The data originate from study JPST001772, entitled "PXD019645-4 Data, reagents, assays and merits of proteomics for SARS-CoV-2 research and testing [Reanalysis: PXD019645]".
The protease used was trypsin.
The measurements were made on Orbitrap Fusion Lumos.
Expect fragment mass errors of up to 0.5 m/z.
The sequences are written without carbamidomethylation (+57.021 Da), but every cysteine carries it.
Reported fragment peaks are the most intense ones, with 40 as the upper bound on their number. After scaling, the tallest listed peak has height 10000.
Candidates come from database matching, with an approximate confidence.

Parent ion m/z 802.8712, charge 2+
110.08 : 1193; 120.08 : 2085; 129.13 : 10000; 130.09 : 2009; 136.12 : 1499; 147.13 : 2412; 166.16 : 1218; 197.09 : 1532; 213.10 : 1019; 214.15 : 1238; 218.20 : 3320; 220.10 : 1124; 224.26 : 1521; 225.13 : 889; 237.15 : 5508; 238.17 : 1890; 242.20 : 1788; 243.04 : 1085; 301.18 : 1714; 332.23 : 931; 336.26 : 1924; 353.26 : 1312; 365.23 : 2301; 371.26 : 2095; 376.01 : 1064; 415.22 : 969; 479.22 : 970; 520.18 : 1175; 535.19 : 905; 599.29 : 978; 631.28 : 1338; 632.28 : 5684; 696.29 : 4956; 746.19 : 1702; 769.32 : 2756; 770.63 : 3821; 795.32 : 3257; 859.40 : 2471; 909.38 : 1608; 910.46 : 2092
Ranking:
#1 KLEMEDYPSFM[Oxidation]AK (0.99)
Elemental formula: C71H109N15O23S2
Mass error: +1.0 ppm
Share of listed intensity explained: 47%
Backbone bonds with an ion: 9 of 12
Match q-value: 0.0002
Neutral mass: 1603.728 Da
Explained peaks:
- 120.08: imm F
- 129.13: y_1-H2O
- 136.12: imm Y
- 147.13: y_1
- 214.15: a_2
- 218.20: y_2
- 224.26: b_2-H2O
- 242.20: b_2
- 353.26: b_3-H2O
- 365.23: y_3
- 371.26: b_3
- 599.29: y_5
- 631.28: b_5
- 696.29: y_6
- 859.40: y_7
- 909.38: b_7